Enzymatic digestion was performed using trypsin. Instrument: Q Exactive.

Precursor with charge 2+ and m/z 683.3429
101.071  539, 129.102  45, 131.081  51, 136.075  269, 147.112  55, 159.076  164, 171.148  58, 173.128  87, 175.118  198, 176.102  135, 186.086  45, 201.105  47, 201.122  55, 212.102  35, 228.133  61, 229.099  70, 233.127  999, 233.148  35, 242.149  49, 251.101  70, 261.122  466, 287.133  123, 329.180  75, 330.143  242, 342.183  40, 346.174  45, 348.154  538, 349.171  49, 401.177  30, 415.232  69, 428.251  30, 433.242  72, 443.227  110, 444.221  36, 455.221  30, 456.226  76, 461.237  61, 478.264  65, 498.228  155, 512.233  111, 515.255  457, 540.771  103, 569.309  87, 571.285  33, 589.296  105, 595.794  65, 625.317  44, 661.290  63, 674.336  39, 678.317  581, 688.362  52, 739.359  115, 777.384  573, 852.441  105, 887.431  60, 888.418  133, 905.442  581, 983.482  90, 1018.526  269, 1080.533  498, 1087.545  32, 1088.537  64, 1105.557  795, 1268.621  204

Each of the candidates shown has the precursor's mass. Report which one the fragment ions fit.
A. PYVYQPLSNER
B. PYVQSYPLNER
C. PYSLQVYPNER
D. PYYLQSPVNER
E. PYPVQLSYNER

(C)
How many b and y ions match? 4 for A, 4 for B, 13 for C, 4 for D and 5 for E.

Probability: 0.99
Ion assignments: a2 (233.127); y9 (1105.557); y5 (678.317); y7 (905.442); y6 (777.384); imm Q (101.071); b3 (348.154); b2 (261.122); y4 (515.255); y8 (1018.526); imm Y (136.075); b3-H2O (330.143); y10 (1268.621); y1 (175.118); y4-NH3 (498.228); y7-NH3 (888.418); y2-NH3 (287.133); b4-H2O (443.227); b5 (589.296); internal-SL-CO (173.128); internal-SLQ (329.180); a4 (433.242); internal-YS (251.101); y9-NH3 (1088.537); y5-NH3 (661.290); b4 (461.237); internal-QV (228.133); y7-H2O (887.431); internal-SL (201.122); b6 (688.362); internal-LQ (242.149); parent-H2O++ (674.336); y7-H2O++ (444.221); internal-PN (212.102); b5-H2O (571.285); y9-H2O (1087.545); y3-NH3 (401.177); internal-SLQV (428.251)